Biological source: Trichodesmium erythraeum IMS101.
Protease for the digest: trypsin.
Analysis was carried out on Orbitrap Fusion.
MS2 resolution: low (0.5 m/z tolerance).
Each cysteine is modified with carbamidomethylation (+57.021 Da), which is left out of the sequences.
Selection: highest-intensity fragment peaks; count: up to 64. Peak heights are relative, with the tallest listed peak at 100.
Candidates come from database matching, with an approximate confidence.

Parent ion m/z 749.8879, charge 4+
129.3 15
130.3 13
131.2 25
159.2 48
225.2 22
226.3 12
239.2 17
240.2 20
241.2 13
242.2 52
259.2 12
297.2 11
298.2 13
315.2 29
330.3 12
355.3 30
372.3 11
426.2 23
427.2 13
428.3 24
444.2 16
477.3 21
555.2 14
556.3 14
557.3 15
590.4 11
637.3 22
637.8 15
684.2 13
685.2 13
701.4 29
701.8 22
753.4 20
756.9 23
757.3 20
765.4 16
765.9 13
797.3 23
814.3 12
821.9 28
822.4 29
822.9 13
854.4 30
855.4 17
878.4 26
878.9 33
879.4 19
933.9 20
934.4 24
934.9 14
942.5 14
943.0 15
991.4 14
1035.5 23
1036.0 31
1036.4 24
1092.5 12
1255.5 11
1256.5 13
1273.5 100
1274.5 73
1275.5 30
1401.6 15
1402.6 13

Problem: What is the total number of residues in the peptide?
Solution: Residues: 25.

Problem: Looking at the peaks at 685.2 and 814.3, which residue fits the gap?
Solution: That is a gap of 129.1, so it matches glutamate (E) (residue mass 129.0).

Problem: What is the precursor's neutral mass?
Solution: Taking the proton mass 1.00728 off the m/z and then multiplying by 4 gives 2995.522 Da.

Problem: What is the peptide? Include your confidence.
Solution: IQENAEELWQLIQKPNAHTYICGLK
Match probability: 99%
Also possible: none

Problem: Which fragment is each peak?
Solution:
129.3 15 ?
130.3 13 ?
131.2 25 ?
159.2 48 imm W
225.2 22 ?
226.3 12 ?
239.2 17 y4(2+)
240.2 20 ?
241.2 13 ?
242.2 52 b2 or y2-H2O
259.2 12 ?
297.2 11 ?
298.2 13 ?
315.2 29 ?
330.3 12 ?
355.3 30 ?
372.3 11 ?
426.2 23 ?
427.2 13 ?
428.3 24 ?
444.2 16 ?
477.3 21 y4
555.2 14 ?
556.3 14 b5
557.3 15 ?
590.4 11 y5
637.3 22 y11(2+)
637.8 15 ?
684.2 13 ?
685.2 13 b6
701.4 29 y12(2+)
701.8 22 ?
753.4 20 y6
756.9 23 ?
757.3 20 ?
765.4 16 y13(2+)
765.9 13 ?
797.3 23 b7-NH3 or b20-H2O(3+)
814.3 12 b7
821.9 28 ?
822.4 29 y14(2+)
822.9 13 ?
854.4 30 y7
855.4 17 y7 13C
878.4 26 ?
878.9 33 y15(2+)
879.4 19 ?
933.9 20 ?
934.4 24 ?
934.9 14 ?
942.5 14 ?
943.0 15 y16(2+)
991.4 14 y8
1035.5 23 ?
1036.0 31 y17(2+)
1036.4 24 ?
1092.5 12 y18(2+)
1255.5 11 y11-H2O
1256.5 13 y21(2+) or y11-NH3
1273.5 100 y11
1274.5 73 y11 13C
1275.5 30 ?
1401.6 15 y12
1402.6 13 y12 13C

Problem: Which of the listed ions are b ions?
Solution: b5, b6 and b7.

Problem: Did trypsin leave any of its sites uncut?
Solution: No site was missed.